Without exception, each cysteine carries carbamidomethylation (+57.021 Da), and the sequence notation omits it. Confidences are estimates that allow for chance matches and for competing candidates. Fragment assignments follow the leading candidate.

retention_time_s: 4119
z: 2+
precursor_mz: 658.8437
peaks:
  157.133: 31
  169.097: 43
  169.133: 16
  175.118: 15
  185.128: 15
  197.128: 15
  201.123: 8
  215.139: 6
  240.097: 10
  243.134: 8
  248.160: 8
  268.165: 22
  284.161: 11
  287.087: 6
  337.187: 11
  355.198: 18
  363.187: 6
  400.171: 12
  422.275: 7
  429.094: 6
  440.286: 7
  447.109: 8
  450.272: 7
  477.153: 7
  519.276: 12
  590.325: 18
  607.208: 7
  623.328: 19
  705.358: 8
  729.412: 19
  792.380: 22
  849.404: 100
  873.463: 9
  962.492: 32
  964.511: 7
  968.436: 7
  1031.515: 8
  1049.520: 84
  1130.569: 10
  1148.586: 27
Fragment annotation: 175.118 = y1 | 590.325 = y6 | 705.358 = y7 | 792.380 = y8 | 849.404 = y9 | 962.492 = y10 | 1049.520 = y11 | 1148.586 = y12 | 623.328 = y13(2+) | 169.097 = b2 | 268.165 = b3 | 355.198 = b4 | 1031.515 = y11-H2O | 1130.569 = y12-H2O | 337.187 = b4-H2O | 450.272 = b5-H2O | 169.133 = PV-CO internal | 197.128 = PV internal | 201.123 = SL internal | 284.161 = PVS internal
Sequences that fit: {"APVSLGSDTGGSIR": 0.99}
PTMs: none | Formula: C54H93N17O21 | Monoisotopic mass: 1315.6732 Da | Precursor mass error: -0.3 ppm | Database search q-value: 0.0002 | Protein match: Glutamyl-tRNA(Gln) amidotransferase subunit A (gatA, O66610) | Organism: Aquifex aeolicus | Observed mass: 1315.673 Da

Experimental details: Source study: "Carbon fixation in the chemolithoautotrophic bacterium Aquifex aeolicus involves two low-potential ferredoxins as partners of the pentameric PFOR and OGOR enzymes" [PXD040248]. Sample origin: Aquifex aeolicus. Conditions of this sample: strain: VF5; material: cells; medium: SME mineral medium with thiosulfate under H2/CO2; time: late exponential phase; extract: total protein extract (5% SDS), S-Trap digestion. Protein digestion was performed with trypsin. MS instrument: Q Exactive | fragmentation: HCD.